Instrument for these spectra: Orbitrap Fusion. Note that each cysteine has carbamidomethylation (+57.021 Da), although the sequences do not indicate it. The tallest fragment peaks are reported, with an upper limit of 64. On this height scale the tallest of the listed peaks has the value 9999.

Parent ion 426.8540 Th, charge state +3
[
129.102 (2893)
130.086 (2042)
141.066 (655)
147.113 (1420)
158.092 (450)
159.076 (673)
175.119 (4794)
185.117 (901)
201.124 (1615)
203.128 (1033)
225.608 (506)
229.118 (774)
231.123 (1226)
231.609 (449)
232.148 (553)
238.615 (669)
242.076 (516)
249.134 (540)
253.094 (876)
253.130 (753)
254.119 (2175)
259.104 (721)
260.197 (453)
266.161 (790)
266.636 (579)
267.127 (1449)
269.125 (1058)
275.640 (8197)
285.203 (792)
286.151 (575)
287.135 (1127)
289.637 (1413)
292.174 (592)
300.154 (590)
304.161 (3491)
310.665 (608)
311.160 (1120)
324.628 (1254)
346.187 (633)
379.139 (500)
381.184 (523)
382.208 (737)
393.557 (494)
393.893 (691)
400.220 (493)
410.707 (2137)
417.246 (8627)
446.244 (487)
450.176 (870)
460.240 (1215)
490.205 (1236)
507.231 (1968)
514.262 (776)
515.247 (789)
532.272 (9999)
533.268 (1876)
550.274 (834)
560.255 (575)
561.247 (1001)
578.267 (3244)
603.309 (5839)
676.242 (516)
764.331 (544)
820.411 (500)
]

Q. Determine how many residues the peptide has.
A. 11 residues.

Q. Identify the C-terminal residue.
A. Arginine (R).

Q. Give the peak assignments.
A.
| m/z | ion |
|---|---|
| 175.119 | y1 +R |
| 304.161 | y2 +E |
| 417.246 | y3 +L |
| 532.272 | y4 +D |
| 603.309 | y5 +A |
| 266.161 | b2 +KH |
| 381.184 | b3 +D |
| 676.242 | b6 +S[Phospho]GA |
| 158.092 | y1-17 |
| 286.151 | y2-18 |
| 287.135 | y2-17 |
| 400.220 | y3-17 |
| 514.262 | y4-18 |
| 515.247 | y4-17 |
| 249.134 | b2-17 |
| 225.608 | b4-98^2+ |
| 507.231 | b5-98 |
| 254.119 | b5-98^2+ |
| 578.267 | b6-98 |
| 289.637 | b6-98^2+ |
| 764.331 | b8-98 |
| 201.124 | int(DL-28) |
| 229.118 | int(DL) |
| 253.094 | int(HD) |
| 300.154 | int(ADL) |
| 533.268 | y4 iso1 |

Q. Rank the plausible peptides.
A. KHDS[Phospho]GAADLER (confident, 99%)